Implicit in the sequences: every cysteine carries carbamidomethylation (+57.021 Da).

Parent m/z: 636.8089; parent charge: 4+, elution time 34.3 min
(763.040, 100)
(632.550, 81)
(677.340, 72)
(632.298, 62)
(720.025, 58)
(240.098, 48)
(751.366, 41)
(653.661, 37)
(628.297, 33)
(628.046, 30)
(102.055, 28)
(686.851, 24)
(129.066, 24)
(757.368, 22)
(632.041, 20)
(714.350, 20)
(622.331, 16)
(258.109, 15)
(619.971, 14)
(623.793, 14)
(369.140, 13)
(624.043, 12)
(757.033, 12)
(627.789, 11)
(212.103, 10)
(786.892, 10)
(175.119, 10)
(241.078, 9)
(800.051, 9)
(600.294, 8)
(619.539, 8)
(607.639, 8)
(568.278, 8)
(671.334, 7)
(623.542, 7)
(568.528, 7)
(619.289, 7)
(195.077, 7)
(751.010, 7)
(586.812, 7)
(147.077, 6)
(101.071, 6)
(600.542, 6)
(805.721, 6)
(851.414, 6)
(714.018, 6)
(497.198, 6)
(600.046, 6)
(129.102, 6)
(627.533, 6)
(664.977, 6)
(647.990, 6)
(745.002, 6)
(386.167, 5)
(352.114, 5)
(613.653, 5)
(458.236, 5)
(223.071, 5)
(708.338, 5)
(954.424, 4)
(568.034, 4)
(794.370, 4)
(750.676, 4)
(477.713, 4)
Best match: EQEQATREAEEAQREQEQAKR (firm)
Modified residues: none; Formula: C100H166N36O42; Mass error: +4.1 ppm; Backbone bonds with an ion: 12 of 20; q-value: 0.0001; Neutral mass: 2543.206 Da; Stretches of unproven order: T6-R7, Q13-K20
Annotated peaks: 175.12 = y1 +R, 586.81 = y9 2+, 622.33 = y10 2+ +A, 686.85 = y11 2+ +E, 458.24 = y11 3+, 751.37 = y12 2+ +E, 786.89 = y13 2+ +A, 851.41 = y14 2+ +E, 653.66 = y16 3+ +TR, 677.34 = y17 3+ +A, 720.03 = y18 3+ +Q, 763.04 = y19 3+ +E, 805.72 = y20 3+ +Q, 258.11 = b2 +EQ, 240.10 = b2-H2O, 369.14 = b3-H2O, 497.20 = b4-H2O, 954.42 = b8-H2O, 477.71 = b8-H2O 2+, 102.06 = a1, 632.55 = prec-NH3 4+, 386.17 = internal-QEQ, 101.07 = Q immonium

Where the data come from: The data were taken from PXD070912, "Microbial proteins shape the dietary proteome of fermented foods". Experimental condition: material: tempeh; extract: SDS lysate, S-Trap tryptic peptides. Digest: trypsin. Spectra from Orbitrap Exploris 480, fragmentation method HCD.